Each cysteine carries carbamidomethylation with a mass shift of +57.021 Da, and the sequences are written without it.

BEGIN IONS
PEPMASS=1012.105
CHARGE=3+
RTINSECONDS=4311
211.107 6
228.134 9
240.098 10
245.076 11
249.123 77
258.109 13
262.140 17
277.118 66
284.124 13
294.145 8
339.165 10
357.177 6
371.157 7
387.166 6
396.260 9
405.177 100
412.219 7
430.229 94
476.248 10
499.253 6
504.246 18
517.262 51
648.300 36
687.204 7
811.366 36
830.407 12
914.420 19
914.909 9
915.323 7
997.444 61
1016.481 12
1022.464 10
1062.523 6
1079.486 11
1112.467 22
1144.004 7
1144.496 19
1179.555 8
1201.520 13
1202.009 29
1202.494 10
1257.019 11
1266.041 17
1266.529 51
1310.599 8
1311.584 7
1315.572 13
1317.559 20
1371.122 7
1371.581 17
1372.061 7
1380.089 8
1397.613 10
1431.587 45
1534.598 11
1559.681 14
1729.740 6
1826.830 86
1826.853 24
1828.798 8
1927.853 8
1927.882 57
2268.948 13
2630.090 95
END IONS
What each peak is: 262.140 (y2 +DK) | 430.229 (y4 +PA) | 517.262 (y5 +S) | 648.300 (y6 +M) | 811.366 (y7 +Y) | 997.444 (y8 +W) | 1112.467 (y9 +D) | 1431.587 (y12 +DGF) | 1559.681 (y13 +K) | 1826.853 (y16 +PGL) | 1927.882 (y17 +T) | 1079.486 (y19²⁺ +DD) | 1144.004 (y20²⁺ +E) | 1201.520 (y21²⁺ +D) | 1266.041 (y22²⁺ +E) | 2630.090 (y23 +V) | 1315.572 (y23²⁺) | 277.118 (b2 +FE) | 405.177 (b3 +Q) | 504.246 (b4 +V) | 412.219 (y4-H2O) | 499.253 (y5-H2O) | 2268.948 (y20-H2O) | 1257.019 (y22-H2O²⁺) | 387.166 (b3-H2O) | 249.123 (a2) | 476.248 (a4) | 228.134 (internal QV) | 240.098 (internal EQ-H2O) | 245.076 (internal ED) | 258.109 (internal EQ) | 284.124 (internal PAD) | 339.165 (internal EQV-H2O) | 357.177 (internal EQV) | 371.157 (internal DTPG) | 396.260 (internal PGLK)
Call: FEQVEDEDDTPGLKDGFDWYMSPADK [confident, 99%]
Formula: C134H188N30O49S; Share of listed intensity explained: 71%; Backbone bonds with an ion: 17 of 25; Source protein: Endocytosis protein 3 (SMACR_01000, A0A8S8ZLS1); Order not shown by the fragments: F1-E2, P11-L13, D15-F17, P23-A24, D25-K26

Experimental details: Source species: Sordaria macrospora. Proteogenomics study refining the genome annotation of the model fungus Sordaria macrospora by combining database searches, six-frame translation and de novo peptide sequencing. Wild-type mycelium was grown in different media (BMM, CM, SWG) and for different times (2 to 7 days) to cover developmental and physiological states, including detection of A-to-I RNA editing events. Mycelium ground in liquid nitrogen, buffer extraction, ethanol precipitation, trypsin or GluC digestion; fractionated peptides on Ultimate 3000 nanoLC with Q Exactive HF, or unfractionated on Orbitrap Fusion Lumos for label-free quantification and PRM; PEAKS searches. Protein cleavage by trypsin.